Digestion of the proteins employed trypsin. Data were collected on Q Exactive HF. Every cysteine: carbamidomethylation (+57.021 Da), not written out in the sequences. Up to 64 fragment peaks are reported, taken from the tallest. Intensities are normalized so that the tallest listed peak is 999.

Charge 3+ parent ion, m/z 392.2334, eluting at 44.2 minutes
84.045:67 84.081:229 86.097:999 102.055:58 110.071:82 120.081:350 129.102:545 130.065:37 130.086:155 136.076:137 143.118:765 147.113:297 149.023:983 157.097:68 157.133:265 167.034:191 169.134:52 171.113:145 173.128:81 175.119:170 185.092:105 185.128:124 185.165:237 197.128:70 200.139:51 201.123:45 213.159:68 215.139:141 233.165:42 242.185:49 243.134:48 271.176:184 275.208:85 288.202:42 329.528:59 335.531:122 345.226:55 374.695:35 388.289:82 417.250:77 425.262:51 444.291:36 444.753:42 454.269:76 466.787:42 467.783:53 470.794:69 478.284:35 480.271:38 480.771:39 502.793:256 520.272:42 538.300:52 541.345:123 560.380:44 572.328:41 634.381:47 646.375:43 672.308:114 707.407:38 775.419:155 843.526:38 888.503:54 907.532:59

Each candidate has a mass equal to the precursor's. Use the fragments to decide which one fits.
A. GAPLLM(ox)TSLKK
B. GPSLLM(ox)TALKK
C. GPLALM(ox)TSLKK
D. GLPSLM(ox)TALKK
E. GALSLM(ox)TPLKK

(D)
Series b and y, matched ions: 3 for A, 5 for B, 5 for C, 9 for D and 3 for E.

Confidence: 99%
Annotation:
ion	m/z
Imm-K-NH3	84.081
Imm-L/I	86.097
y1-H2O	129.102
y1-NH3	130.086
a2	143.118
y1	147.113
b2	171.113
y2	275.208
y9³⁺	335.531
y3	388.289
y8²⁺	454.269
y9-CH4SO²⁺	470.794
y9²⁺	502.793
y5	560.380
y6	707.407
y8-CH4SO	843.526
y8	907.532